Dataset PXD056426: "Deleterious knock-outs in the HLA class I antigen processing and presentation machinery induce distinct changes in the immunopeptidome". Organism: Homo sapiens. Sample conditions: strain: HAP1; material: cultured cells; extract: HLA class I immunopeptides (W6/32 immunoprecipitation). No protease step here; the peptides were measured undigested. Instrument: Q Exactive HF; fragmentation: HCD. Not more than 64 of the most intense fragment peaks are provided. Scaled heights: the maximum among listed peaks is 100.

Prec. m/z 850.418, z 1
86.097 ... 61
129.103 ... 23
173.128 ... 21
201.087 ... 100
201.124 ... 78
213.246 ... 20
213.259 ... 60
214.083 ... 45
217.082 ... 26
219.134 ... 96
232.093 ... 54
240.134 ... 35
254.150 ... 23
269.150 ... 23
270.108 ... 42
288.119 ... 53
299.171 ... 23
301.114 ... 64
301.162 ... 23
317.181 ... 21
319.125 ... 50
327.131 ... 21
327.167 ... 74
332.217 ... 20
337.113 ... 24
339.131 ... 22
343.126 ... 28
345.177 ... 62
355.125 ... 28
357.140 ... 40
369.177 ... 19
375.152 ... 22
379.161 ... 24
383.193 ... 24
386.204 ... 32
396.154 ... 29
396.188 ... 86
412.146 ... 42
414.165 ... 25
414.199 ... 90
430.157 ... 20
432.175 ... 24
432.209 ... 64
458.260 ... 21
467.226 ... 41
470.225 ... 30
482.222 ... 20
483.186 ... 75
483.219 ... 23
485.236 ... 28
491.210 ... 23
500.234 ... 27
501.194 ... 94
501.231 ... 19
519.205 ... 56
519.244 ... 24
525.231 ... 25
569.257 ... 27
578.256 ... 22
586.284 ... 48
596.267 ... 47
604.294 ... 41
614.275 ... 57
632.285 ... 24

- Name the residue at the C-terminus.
  Leucine or isoleucine, i.e. L/I.

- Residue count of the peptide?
  9 residues.

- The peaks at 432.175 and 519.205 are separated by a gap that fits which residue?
  The gap amounts to 87.030; the matching residue is serine (S) at residue mass 87.032.

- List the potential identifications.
  AESSGSLSL (0.99)

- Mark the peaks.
  219.134: y2; 332.217: y3; 201.087: b2; 288.119: b3; 375.152: b4; 432.175: b5; 519.205: b6; 632.285: b7; 201.124: y2-18; 458.260: y5-18; 357.140: b4-18; 414.165: b5-18; 501.194: b6-18; 614.275: b7-18; 491.210: a6; 604.294: a7; 214.083: internal SSG-18; 232.093: internal SSG; 319.125: internal SSGS; 345.177: internal SGSL; 86.097: imm L/I

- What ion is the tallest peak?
  m/z 201.087 corresponds to b2, i.e. the first 2 residues (AE), charge 1+.